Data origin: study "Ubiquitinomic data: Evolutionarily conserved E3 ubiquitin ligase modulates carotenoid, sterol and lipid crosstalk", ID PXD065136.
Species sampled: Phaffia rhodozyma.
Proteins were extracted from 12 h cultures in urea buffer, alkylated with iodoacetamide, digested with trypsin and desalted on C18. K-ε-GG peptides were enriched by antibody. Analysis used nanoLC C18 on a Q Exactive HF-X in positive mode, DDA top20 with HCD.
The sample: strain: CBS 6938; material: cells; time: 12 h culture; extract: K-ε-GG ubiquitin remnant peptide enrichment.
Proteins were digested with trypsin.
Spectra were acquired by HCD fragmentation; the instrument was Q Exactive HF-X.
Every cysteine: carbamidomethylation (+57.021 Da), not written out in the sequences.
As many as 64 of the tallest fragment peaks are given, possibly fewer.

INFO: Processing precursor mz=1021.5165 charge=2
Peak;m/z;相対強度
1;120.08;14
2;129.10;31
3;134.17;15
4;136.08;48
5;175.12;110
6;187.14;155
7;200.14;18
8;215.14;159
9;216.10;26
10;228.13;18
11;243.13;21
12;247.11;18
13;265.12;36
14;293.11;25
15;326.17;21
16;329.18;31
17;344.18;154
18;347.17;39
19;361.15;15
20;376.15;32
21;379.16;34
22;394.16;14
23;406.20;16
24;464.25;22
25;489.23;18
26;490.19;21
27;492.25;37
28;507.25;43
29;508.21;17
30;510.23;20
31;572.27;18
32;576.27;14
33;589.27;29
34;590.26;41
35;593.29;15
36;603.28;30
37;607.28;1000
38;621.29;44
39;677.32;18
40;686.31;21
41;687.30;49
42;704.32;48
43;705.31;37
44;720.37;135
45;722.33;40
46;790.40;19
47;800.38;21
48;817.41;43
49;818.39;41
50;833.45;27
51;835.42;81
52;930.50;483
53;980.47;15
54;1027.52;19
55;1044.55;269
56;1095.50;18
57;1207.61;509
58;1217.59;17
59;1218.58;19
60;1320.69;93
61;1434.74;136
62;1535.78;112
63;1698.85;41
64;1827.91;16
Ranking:
* TLEYTNIYNPLLPYGDR (confidence 0.99)
Modified residues: none
Elemental formula: C94H140N22O29
Calculated monoisotopic mass: 2041.0157 Da
Protein: Methylenetetrahydrofolate dehydrogenase (Nad ) (A0A0F7SYS6)
Neutral mass: 2041.018 Da
Annotated peaks: imm(Y) = 136.08 | y1 = 175.12 | a2 = 187.14 | internal NI-CO = 200.14 | b2 = 215.14 | internal TN = 216.10 | internal NI = 228.13 | internal LE = 243.13 | internal YT-H2O = 247.11 | internal YT = 265.12 | internal EY = 293.11 | b3-H2O = 326.17 | internal TNI = 329.18 | b3 = 344.18 | y3 = 347.17 | internal YTN-H2O = 361.15 | internal EYT-H2O = 376.15 | internal YTN = 379.16 | internal EYT = 394.16 | internal LEY = 406.20 | b4-H2O = 489.23 | internal YTNI = 492.25 | b4 = 507.25 | internal EYTN = 508.21 | y4 = 510.23 | y5-H2O = 589.27 | y5-NH3 = 590.26 | y5 = 607.28 | b6-H2O = 704.32 | b6-NH3 = 705.31 | y6 = 720.37 | b6 = 722.33 | b7-H2O = 817.41 | b7-NH3 = 818.39 | y7 = 833.45 | b7 = 835.42 | y8 = 930.50 | b8-H2O = 980.47 | y9-NH3 = 1027.52 | y9 = 1044.55 | b9-NH3 = 1095.50 | y10 = 1207.61 | y11 = 1320.69 | y12 = 1434.74 | y13 = 1535.78 | y14 = 1698.85